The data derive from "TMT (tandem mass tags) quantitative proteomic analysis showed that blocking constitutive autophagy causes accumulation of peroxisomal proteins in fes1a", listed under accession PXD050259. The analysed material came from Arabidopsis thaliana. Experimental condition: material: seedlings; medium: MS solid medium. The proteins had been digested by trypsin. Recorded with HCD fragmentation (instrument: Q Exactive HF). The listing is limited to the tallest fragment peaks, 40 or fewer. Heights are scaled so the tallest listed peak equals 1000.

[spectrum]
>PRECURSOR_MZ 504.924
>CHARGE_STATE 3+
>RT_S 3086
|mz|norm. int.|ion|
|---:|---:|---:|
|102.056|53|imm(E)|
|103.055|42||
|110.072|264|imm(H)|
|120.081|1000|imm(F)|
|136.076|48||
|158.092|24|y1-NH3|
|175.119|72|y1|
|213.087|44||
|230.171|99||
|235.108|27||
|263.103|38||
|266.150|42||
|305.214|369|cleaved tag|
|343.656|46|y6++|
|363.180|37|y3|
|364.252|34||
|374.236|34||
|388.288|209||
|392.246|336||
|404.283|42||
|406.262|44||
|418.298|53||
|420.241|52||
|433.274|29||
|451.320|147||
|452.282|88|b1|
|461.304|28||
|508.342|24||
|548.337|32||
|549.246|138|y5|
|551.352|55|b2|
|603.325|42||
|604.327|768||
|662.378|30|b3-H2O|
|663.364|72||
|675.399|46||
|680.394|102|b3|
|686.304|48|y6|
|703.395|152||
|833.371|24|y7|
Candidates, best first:
1. [TMTpro]-FVEFHGEGMR [99%]
Mods: a TMTpro tag on the N-terminus
Monoisotopic mass: 1511.7516 Da
Intensity explained: 49%
Backbone bonds with an ion: 7 of 9
Protein: Aconitate hydratase 1 (ACO1, Q42560)
Protein's organism: Arabidopsis thaliana
Neutral mass: 1511.750 Da